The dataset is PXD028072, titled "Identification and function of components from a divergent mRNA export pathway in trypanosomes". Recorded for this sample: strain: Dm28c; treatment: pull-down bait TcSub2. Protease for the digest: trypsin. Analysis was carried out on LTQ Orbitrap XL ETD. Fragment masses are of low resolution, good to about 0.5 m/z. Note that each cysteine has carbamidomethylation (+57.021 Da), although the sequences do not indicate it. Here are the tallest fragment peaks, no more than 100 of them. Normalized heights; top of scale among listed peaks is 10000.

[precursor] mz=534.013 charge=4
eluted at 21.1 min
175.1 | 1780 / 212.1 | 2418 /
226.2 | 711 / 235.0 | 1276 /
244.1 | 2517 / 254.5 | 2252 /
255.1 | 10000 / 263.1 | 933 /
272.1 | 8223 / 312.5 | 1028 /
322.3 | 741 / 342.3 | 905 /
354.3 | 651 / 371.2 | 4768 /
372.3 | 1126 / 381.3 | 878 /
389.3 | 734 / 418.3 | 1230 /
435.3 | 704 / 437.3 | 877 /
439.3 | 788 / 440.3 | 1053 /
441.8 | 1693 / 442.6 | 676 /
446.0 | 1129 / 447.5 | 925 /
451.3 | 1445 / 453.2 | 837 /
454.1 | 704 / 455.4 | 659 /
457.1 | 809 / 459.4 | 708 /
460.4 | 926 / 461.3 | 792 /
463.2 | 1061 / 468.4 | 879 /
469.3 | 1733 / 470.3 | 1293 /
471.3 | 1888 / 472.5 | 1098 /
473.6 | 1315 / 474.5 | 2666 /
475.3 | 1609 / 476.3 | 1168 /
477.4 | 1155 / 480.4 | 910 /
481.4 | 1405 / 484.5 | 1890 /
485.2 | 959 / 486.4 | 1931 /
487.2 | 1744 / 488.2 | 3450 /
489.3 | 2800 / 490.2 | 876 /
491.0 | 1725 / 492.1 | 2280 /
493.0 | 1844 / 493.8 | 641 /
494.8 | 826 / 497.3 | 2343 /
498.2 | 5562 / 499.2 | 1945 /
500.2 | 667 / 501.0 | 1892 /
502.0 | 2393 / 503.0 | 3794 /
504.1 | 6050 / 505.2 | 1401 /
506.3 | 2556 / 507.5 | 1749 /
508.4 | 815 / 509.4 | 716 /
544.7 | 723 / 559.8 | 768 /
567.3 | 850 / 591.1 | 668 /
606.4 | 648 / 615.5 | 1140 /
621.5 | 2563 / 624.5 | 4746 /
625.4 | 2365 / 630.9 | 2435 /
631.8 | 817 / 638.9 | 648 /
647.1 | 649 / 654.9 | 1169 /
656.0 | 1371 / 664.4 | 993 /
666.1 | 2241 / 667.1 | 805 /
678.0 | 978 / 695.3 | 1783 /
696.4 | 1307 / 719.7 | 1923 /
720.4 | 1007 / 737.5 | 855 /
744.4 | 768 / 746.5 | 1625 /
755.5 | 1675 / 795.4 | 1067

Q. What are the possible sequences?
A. HSNNNEEKNNEKAPSPVPK (confidence 99%)

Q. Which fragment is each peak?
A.
b13+++	504.1
y6+	624.5
y2+	244.1
y6+ isotope	625.4
y13++ or b12++	719.7
y7+	695.3
b13++	755.5
b11++	656.0
y12++	654.9
y4+	440.3
b5+	567.3
b4+	453.2
y2-H2O+	226.2
b4-H2O+	435.3
y6-H2O+	606.4

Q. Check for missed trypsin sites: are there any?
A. 2 in total, after K8 and K12.

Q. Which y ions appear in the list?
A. y2, y4, y6, y7 and y12.

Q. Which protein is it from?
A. Present in the outer mitochondrial membrane proteome 22 (ECC02_006954, A0A7J6Y0X1), residues 318 to 336; the same sequence is also encoded elsewhere (other genes: 3).

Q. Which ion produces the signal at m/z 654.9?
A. For m/z 654.9, the assignment is y12++: the last 12 residues (KNNEKAPSPVPK), charge 2+.